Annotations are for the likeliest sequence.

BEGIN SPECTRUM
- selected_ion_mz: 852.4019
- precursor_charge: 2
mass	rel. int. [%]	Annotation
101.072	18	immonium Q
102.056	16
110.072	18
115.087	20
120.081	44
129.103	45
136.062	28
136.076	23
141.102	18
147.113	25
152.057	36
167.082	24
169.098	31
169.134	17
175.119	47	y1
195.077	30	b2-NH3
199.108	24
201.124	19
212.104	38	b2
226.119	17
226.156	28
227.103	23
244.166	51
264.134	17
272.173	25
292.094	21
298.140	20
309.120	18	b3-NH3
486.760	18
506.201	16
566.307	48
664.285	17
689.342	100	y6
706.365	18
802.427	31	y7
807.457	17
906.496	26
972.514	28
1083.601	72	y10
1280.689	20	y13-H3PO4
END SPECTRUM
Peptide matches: {"NPNGS[Phospho]APALLPSQMAR": "90%"}
Mods: phosphorylation on S5
Elemental formula: C68H115N22O25PS
Theoretical neutral mass: 1702.7862 Da
Intensity explained: 32%
Bond coverage: 5 of 15

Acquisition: Origin (species): Neurospora crassa. The proteins were cleaved with trypsin. Spectrometer: Q Exactive.